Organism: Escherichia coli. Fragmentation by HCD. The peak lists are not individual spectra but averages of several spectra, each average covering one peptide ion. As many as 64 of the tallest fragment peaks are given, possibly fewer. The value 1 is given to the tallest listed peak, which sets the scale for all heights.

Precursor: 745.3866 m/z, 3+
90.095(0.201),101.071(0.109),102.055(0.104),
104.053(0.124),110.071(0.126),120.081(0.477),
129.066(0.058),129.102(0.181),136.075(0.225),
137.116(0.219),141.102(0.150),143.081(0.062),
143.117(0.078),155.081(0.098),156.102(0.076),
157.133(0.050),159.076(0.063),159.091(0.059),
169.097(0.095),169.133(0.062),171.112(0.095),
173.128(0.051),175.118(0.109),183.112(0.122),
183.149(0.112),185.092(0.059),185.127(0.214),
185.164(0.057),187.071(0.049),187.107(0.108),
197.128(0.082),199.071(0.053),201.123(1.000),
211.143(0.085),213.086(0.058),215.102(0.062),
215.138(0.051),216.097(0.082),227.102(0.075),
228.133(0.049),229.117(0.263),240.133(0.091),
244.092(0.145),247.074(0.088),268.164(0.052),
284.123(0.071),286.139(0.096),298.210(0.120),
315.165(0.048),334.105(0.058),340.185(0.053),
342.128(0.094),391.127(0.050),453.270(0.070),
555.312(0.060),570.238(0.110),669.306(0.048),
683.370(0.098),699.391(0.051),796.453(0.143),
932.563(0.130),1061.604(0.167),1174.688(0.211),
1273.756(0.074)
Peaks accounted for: y1 (185.13); y2 (298.21); y4 (555.31); y5 (683.37); y6 (796.45); y7 (932.56); y8 (1061.60); y9 (1174.69); y10 (1273.76); b2 (229.12); b3 (286.14); a2 (201.12); int(SMD) (334.11); int(GSMD) (391.13); Imm-Q (101.07); Imm-E (102.06); Imm-M (104.05)
Putative peptide: DLGSMDVNEVIEK[+8.0142]LQQEIR[+10.0083], 0.99
PTMs: a heavy SILAC label on K13 and a heavy SILAC label on R19 | Chemical formula: C81[13C]12H158N20[15N]6O34S | Calculated mass: 2233.1379 Da | Share of listed intensity explained: 40% | Source protein: Threonine--tRNA ligase (thrS, P0A8M3) | Order not shown by the fragments: D1-L2, S4-E9, Q16-E17